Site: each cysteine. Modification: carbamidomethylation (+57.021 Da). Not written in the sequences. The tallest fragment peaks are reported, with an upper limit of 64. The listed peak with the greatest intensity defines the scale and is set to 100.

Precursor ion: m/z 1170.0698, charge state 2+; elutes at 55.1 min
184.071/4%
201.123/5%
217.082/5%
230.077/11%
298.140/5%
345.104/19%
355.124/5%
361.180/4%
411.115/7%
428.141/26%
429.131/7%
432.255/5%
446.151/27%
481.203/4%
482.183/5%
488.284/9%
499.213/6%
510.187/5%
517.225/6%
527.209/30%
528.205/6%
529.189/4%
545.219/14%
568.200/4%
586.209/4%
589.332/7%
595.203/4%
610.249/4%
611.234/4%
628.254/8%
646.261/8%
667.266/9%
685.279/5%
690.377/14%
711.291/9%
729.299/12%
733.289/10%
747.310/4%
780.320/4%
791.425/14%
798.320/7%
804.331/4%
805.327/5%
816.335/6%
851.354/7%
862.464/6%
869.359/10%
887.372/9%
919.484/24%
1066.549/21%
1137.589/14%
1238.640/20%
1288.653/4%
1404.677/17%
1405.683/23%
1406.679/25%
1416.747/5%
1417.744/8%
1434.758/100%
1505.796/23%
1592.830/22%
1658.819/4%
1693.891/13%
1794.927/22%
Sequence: N(deam)NDTVTTSAPVTAFGATTTNNIK (likely); alternatively NN(deam)DTVTTSAPVTAFGATTTNNIK (unlikely)
Source protein: Flagellin (fliC, P04949)
Species: Escherichia coli
What each peak is (first sequence):
- y14, 1434.758
- b5-H2O, 527.209
- b4, 446.151
- b4-H2O, 428.141
- y9, 919.484
- y15, 1505.796
- y18, 1794.927
- y16, 1592.830
- y10, 1066.549
- y12, 1238.640
- b3, 345.104
- b5, 545.219
- y6, 690.377
- y7, 791.425
- y11, 1137.589
- b7-H2O, 729.299
- b2, 230.077
- y4, 488.284
- b9-H2O, 887.372
- y14-NH3, 1417.744
- b6-H2O, 628.254
- b6, 646.261
- y5, 589.332
- y8, 862.464
- b8-H2O, 816.335
- a5, 517.225
- internal-TV, 201.123
- internal-DT, 217.082
- y14-H2O, 1416.747
- b7, 747.310

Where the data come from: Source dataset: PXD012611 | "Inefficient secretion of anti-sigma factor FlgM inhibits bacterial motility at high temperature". Organism: Escherichia coli. Experimental condition: run type: fraction series; material: cells; pool: peptides of all growth temperatures (37°C and 42°C); extract: high pH reversed-phase peptide fraction. Enzyme used for proteolysis: trypsin. Mass spectrometer: Q Exactive.